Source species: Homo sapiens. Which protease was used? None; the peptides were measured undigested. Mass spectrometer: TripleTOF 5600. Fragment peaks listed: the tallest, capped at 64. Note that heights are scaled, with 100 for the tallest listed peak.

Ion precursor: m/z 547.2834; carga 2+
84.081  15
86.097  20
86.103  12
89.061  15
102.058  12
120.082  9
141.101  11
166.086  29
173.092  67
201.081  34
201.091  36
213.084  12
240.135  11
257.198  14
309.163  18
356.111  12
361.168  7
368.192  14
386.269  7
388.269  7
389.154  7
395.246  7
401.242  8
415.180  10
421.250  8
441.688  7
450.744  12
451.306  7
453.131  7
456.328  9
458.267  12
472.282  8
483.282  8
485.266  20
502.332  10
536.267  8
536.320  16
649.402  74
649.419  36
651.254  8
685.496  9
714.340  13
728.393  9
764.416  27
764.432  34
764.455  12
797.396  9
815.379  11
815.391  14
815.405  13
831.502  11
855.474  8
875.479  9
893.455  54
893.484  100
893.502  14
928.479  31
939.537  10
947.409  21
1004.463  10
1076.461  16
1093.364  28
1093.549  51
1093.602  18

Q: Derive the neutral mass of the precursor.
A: That works out to 1092.552 Da: (m/z − 1.00728) × 2.

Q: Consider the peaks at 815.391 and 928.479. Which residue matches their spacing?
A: The gap amounts to 113.088; the matching residue is leucine or isoleucine (L/I) at residue mass 113.084.

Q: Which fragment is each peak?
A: 86.097 imm L/I, 120.082 imm F, 166.086 y1, 173.092 a2, 201.091 b2, 536.320 y4, 649.402 y5, 714.340 b6, 764.432 y6, 815.391 b7, 875.479 y7-H2O, 893.484 y7, 928.479 b8, 1093.549 precursor

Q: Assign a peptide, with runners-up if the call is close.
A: AEEDLRTLF, probability 0.99